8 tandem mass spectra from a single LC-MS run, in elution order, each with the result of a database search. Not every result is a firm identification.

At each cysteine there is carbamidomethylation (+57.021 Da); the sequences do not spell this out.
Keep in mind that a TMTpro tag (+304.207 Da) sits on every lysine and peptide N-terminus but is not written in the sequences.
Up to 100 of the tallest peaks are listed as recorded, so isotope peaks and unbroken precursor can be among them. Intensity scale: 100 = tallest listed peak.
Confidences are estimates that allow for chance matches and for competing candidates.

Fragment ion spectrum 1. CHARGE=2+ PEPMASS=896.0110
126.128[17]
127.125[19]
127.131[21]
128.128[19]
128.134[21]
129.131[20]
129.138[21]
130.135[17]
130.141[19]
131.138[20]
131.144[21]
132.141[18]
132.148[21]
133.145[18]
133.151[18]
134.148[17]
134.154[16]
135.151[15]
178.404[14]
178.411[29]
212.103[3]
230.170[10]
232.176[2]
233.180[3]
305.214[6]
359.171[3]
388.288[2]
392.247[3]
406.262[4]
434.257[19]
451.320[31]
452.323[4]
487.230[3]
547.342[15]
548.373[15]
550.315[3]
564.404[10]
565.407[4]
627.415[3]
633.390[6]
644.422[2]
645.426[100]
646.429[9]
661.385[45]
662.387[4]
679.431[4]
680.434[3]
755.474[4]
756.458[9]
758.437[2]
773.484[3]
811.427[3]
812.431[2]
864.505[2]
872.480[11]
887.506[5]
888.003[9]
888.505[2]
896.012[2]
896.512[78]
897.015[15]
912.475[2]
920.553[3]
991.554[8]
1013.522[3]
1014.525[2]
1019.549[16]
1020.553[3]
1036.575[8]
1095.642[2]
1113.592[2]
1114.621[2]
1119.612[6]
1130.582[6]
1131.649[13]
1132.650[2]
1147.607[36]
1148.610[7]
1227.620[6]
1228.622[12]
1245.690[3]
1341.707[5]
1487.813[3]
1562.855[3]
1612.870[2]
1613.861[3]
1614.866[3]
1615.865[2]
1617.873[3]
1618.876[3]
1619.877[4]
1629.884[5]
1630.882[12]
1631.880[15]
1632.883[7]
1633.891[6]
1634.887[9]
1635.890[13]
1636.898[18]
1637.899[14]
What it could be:
  SGTFNTTVDIK [90%]
Molecular formula: C67[13C]14H133N15[15N]4O25
Error: +0.2 ppm
Matched intensity: 40%
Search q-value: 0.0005
Assignments:
reporter	126.128
reporter	127.125
reporter	127.131
reporter	128.128
reporter	128.134
reporter	129.131
reporter	129.138
reporter	130.135
reporter	130.141
reporter	131.138
reporter	131.144
reporter	132.141
reporter	132.148
reporter	133.145
reporter	133.151
reporter	134.148
reporter	134.154
reporter	135.151
intact tag	305.214
b1	392.247
y1	451.320
y1+i	452.323
b3	550.315
y2	564.404
y2+i	565.407
y3	679.431
y3+i	680.434
b5	811.427
b5+i	812.431
precursor-NH3(2+)	887.506
precursor-NH3(2+)+i	888.003
precursor-NH3(2+)+2i	888.505
precursor(2+)	896.012
b6	912.475
b7	1013.522
b7+i	1014.525
b9	1227.620

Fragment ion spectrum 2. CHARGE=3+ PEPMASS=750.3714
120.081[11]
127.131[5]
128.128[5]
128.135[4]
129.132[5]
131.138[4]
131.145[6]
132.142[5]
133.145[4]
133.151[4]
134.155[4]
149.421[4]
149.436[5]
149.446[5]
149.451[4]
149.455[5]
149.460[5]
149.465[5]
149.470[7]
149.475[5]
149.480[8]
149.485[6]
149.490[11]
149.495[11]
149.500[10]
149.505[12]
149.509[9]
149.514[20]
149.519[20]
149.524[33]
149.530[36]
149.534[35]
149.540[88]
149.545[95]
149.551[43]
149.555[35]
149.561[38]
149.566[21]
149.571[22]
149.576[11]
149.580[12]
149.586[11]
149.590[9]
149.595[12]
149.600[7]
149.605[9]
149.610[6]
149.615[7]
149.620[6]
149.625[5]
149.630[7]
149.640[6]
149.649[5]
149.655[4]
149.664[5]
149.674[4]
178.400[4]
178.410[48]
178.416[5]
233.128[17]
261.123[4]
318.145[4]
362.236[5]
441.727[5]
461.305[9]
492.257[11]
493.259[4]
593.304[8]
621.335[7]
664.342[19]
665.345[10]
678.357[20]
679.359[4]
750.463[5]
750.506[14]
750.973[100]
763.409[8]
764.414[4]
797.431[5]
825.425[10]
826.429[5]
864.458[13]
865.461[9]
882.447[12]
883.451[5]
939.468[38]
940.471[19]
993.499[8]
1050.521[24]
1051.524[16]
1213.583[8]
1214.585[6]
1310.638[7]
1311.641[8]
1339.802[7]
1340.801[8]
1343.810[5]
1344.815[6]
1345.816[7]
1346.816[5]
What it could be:
  GVCGFGGPYGETVATGPYR [99%]
Molecular formula: C94[13C]7H150N24[15N]2O30S
Error: +0.7 ppm
Matched intensity: 27%
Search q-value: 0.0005
Assignments:
immonium F	120.081
reporter	127.131
reporter	128.128
reporter	128.135
reporter	129.132
reporter	131.138
reporter	131.145
reporter	132.142
reporter	133.145
reporter	133.151
reporter	134.155
b1	362.236
b2	461.305
y4	492.257
y4+i	493.259
y5	593.304
b3	621.335
y6	664.342
y6+i	665.345
b4	678.357
b4+i	679.359
y7	763.409
y7+i	764.414
a5	797.431
b5	825.425
b5+i	826.429
y8	864.458
y8+i	865.461
b6	882.447
b6+i	883.451
b7	939.468
b7+i	940.471
y9	993.499
y10	1050.521
y10+i	1051.524
y11	1213.583
y11+i	1214.585
y12	1310.638
y12+i	1311.641

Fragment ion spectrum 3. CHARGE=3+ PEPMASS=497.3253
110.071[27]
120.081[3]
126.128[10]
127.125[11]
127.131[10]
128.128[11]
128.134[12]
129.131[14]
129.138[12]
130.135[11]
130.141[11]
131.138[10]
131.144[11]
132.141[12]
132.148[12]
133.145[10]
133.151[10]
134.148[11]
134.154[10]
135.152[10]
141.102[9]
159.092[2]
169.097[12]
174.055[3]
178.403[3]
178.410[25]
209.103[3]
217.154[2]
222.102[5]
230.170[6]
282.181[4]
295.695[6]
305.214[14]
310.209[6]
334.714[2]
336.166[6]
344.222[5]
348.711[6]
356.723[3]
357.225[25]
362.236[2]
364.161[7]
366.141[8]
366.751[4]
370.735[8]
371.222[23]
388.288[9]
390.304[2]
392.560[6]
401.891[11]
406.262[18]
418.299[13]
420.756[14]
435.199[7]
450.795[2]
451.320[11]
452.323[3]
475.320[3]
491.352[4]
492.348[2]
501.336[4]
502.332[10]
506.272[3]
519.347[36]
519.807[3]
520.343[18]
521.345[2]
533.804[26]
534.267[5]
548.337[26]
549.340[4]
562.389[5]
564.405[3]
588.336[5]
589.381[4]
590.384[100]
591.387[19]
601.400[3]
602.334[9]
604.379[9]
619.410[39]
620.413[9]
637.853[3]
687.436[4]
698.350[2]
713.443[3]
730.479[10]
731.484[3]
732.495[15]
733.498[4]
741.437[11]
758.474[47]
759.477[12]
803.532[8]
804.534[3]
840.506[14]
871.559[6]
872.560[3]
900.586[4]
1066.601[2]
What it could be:
  TIAPALVS[Dehydrated]K [90%]
Molecular formula: C57[13C]14H122N12[15N]4O17
Error: +1.1 ppm
Matched intensity: 63%
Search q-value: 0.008
Assignments:
reporter	126.128
reporter	127.125
reporter	127.131
reporter	128.128
reporter	128.134
reporter	129.131
reporter	129.138
reporter	130.135
reporter	130.141
reporter	131.138
reporter	131.144
reporter	132.141
reporter	132.148
reporter	133.145
reporter	133.151
reporter	134.148
reporter	134.154
reporter	135.152
internal AP-CO	141.102
internal AP	169.097
internal IAP	282.181
intact tag	305.214
y3(2+)	310.209
y4(2+)	366.751
b1	406.262
y6(2+)	450.795
y1	451.320
y1+i	452.323
a2	491.352
b2-H2O	501.336
y2-H2O	502.332
b2	519.347
y2	520.343
y2+i	521.345
a3	562.389
b3	590.384
b3+i	591.387
y3-H2O	601.400
y3	619.410
y3+i	620.413
b4	687.436
a5	730.479
a5+i	731.484
y4	732.495
y4+i	733.498
b5	758.474
b5+i	759.477
y5	803.532
y5+i	804.534
b6	871.559
b6+i	872.560
y6	900.586

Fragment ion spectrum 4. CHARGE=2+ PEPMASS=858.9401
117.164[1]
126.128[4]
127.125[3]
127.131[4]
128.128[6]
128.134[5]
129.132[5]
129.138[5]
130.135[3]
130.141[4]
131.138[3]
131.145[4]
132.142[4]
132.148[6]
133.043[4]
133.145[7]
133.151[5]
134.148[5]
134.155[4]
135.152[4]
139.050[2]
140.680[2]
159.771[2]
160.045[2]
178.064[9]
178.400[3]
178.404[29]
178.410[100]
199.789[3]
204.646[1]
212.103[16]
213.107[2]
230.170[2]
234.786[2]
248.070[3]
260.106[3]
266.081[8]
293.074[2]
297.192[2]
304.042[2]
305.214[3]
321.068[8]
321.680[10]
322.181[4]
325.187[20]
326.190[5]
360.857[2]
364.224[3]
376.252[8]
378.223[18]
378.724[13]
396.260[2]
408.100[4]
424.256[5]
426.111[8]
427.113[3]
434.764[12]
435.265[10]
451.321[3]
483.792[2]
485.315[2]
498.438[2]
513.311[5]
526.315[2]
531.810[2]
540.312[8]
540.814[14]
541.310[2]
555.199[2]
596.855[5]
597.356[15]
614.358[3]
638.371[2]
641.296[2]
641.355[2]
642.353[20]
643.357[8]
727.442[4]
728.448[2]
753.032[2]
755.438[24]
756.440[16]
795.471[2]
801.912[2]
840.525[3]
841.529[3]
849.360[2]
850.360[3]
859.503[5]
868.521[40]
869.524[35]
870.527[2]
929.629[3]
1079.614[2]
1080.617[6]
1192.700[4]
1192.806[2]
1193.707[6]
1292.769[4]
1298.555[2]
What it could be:
  AHEILPNLVCCS [99%]
Molecular formula: C67[13C]7H122N18[15N]2O22S2
Error: -0.2 ppm
Matched intensity: 50%
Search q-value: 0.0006
Assignments:
reporter	126.128
reporter	127.125
reporter	127.131
reporter	128.128
reporter	128.134
reporter	129.132
reporter	129.138
reporter	130.135
reporter	130.141
reporter	131.138
reporter	131.145
reporter	132.142
reporter	132.148
immonium C(cam)	133.043
reporter	133.145
reporter	133.151
reporter	134.148
reporter	134.155
reporter	135.152
y2-H2O	248.070
y2	266.081
intact tag	305.214
internal LPN	325.187
internal LPN+i	326.190
b1	376.252
y3-H2O	408.100
internal PNLV	424.256
y3	426.111
y3+i	427.113
a2	485.315
b2	513.311
b7(2+)	540.312
b8(2+)	596.855
a3	614.358
b3	642.353
b3+i	643.357
a4	727.442
a4+i	728.448
b4	755.438
b4+i	756.440
a5	840.525
y7	849.360
y7+i	850.360
b5	868.521
b5+i	869.524
b5+2i	870.527
b7	1079.614
b8	1192.700
b8+i	1193.707

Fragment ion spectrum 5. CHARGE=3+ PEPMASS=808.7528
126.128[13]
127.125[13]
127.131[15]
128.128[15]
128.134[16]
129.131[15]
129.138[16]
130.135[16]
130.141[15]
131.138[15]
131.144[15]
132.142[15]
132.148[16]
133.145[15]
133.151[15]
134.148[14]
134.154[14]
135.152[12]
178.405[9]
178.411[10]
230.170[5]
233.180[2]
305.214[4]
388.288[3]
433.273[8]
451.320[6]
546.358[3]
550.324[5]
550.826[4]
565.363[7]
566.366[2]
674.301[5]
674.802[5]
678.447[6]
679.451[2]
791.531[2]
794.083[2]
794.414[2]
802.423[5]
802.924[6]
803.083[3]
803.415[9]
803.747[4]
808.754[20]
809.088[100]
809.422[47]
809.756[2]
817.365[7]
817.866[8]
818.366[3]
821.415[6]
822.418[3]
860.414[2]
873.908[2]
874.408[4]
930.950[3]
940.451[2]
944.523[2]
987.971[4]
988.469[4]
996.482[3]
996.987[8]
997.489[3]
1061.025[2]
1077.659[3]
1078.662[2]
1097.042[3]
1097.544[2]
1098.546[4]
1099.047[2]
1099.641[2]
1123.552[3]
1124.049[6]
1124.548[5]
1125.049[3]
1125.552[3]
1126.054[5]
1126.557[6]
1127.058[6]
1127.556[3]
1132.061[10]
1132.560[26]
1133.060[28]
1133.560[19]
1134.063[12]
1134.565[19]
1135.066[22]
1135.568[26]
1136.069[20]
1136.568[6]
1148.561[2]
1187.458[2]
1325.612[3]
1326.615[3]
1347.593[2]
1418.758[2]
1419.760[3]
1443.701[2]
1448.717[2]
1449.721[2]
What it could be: no reliable match

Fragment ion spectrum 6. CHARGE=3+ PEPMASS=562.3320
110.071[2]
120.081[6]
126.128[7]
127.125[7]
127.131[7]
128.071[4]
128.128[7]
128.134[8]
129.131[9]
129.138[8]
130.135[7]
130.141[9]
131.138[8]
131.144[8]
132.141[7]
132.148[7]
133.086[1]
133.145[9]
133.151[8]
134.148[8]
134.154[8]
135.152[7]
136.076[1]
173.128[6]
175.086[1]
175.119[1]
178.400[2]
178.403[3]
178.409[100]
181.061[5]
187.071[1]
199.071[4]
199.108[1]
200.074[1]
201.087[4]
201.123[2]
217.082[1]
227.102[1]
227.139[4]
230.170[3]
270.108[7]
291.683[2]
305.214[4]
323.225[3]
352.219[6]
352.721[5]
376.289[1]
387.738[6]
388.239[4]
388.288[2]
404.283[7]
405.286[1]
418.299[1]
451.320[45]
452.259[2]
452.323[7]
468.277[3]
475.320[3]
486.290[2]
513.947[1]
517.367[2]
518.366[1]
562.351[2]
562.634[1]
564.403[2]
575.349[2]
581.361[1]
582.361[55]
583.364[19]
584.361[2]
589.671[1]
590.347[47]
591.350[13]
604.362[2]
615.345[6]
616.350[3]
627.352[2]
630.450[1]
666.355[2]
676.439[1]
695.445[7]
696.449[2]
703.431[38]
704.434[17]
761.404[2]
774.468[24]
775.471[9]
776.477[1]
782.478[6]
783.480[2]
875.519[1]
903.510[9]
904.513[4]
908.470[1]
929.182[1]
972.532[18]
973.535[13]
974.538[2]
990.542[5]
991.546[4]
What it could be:
  VADLAESIMK [99%]
Molecular formula: C62[13C]14H131N13[15N]4O22S
Error: +0.9 ppm
Matched intensity: 71%
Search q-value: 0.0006
Assignments:
reporter	126.128
reporter	127.125
reporter	127.131
reporter	128.128
reporter	128.134
reporter	129.131
reporter	129.138
reporter	130.135
reporter	130.141
reporter	131.138
reporter	131.144
reporter	132.141
reporter	132.148
reporter	133.145
reporter	133.151
reporter	134.148
reporter	134.154
reporter	135.152
internal SI-CO	173.128
internal AD	187.071
internal ES-H2O	199.071
internal ES-H2O+i	200.074
internal AE	201.087
internal SI	201.123
internal ES	217.082
y2(2+)	291.683
intact tag	305.214
a1	376.289
b1	404.283
b1+i	405.286
y1	451.320
y1+i	452.323
b2	475.320
y2	582.361
y2+i	583.364
b3	590.347
b3+i	591.350
y3	695.445
y3+i	696.449
b4	703.431
b4+i	704.434
b5	774.468
b5+i	775.471
b5+2i	776.477
y4	782.478
y4+i	783.480
a6	875.519
b6	903.510
b6+i	904.513
b7-H2O	972.532
b7-H2O+i	973.535
b7-H2O+2i	974.538
b7	990.542
b7+i	991.546

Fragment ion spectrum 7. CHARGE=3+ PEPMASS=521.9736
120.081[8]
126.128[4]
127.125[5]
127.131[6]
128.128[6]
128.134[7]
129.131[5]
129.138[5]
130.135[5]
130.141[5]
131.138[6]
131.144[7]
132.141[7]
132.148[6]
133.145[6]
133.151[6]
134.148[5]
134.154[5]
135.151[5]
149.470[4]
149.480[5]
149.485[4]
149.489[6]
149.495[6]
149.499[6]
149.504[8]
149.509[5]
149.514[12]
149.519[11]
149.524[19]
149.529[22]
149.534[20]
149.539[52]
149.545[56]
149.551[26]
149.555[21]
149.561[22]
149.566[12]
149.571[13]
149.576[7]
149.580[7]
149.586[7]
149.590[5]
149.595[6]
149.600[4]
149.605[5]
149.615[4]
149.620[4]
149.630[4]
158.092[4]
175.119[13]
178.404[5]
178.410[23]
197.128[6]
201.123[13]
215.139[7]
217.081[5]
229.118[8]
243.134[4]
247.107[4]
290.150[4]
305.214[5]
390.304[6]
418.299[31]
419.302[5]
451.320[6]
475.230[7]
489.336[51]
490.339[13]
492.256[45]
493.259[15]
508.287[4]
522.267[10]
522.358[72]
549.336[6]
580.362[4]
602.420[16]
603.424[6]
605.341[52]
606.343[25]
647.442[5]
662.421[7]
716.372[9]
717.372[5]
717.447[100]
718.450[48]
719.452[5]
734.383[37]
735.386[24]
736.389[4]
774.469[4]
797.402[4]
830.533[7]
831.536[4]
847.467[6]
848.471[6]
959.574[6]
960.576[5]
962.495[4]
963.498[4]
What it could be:
  LALDIEIAT[Dehydrated]YR [45%]
  LALDLEIAT[Dehydrated]YR [45%]
Assignments, assuming the first:
reporter	126.128
reporter	127.125
reporter	127.131
reporter	128.128
reporter	128.134
reporter	129.131
reporter	129.138
reporter	130.135
reporter	130.141
reporter	131.138
reporter	131.144
reporter	132.141
reporter	132.148
reporter	133.145
reporter	133.151
reporter	134.148
reporter	134.154
reporter	135.151
y1-NH3	158.092
y1	175.119
internal LD-CO	201.123
internal IE-CO	215.139
internal LD	229.118
internal IE	243.134
internal T[Dehydrated]Y	247.107
intact tag	305.214
a1	390.304
b1	418.299
b1+i	419.302
y4-NH3	475.230
b2	489.336
b2+i	490.339
y4	492.256
y4+i	493.259
b3	602.420
b3+i	603.424
y5	605.341
y5+i	606.343
y6-H2O	716.372
y6-H2O+i	717.372
b4	717.447
b4+i	718.450
b4+2i	719.452
y6	734.383
y6+i	735.386
y6+2i	736.389
b5	830.533
b5+i	831.536
y7	847.467
y7+i	848.471
b6	959.574
b6+i	960.576
y8	962.495
y8+i	963.498

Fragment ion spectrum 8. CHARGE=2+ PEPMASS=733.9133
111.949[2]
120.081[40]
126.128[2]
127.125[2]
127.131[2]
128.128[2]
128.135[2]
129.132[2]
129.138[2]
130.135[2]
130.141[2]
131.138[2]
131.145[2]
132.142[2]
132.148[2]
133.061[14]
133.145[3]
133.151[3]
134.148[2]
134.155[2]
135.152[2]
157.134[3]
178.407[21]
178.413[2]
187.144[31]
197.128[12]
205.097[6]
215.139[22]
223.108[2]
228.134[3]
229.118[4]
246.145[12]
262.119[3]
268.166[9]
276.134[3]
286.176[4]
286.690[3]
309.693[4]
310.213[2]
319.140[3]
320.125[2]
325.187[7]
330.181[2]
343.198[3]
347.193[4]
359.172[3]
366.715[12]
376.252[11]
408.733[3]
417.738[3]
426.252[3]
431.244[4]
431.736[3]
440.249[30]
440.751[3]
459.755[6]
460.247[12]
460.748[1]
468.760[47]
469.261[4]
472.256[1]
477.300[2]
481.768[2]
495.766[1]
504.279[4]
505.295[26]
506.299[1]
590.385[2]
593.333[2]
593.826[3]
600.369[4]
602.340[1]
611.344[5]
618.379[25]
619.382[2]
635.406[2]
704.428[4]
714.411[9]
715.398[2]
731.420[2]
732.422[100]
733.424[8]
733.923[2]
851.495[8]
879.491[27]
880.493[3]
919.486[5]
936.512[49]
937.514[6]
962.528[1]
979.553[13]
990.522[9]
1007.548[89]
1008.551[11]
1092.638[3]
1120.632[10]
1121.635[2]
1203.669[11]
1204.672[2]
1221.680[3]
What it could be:
  AELNFGAITLN [99%]
Molecular formula: C60[13C]7H108N14[15N]2O20
Error: +1.3 ppm
Matched intensity: 61%
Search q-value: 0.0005
Assignments:
immonium F	120.081
reporter	126.128
reporter	127.125
reporter	127.131
reporter	128.128
reporter	128.135
reporter	129.132
reporter	129.138
reporter	130.135
reporter	130.141
reporter	131.138
reporter	131.145
reporter	132.142
reporter	132.148
reporter	133.145
reporter	133.151
reporter	134.148
reporter	134.155
reporter	135.152
internal IT-CO	187.144
internal IT-H2O	197.128
internal FG	205.097
internal IT	215.139
y2-H2O	228.134
y2-NH3	229.118
y2	246.145
internal NF	262.119
internal AIT-H2O	268.166
internal FGA	276.134
internal AIT	286.176
internal NFG	319.140
internal GAIT	343.198
y3	347.193
b1	376.252
a2	477.300
b2	505.295
b2+i	506.299
a3	590.385
b3-H2O	600.369
b3	618.379
b3+i	619.382
b4-H2O	714.411
b4-NH3	715.398
a5	851.495
b5	879.491
b5+i	880.493
b6-NH3	919.486
b6	936.512
b6+i	937.514
y9	962.528
a7	979.553
b7-NH3	990.522
b7	1007.548
b7+i	1008.551
a8	1092.638
b8	1120.632
b8+i	1121.635
b9-H2O	1203.669
b9-H2O+i	1204.672
b9	1221.680

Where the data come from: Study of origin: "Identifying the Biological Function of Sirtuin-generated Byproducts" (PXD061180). The biological source of the sample is Homo sapiens. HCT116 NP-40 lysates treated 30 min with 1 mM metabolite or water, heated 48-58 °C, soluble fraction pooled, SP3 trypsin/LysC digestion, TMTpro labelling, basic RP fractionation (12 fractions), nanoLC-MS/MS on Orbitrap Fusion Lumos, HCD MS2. Experimental condition: strain: HCT116; material: cell lysate; extract: soluble fraction after 48-58 °C heat gradient; multiplexed treatments: water control, O-acetyl-ADP-ribose, ADP-ribose, nicotinamide, NAD, AMP (1 mM each). Peptides were generated by digestion with trypsin. For these measurements the instrument was Orbitrap Fusion Lumos and fragmentation was done by HCD.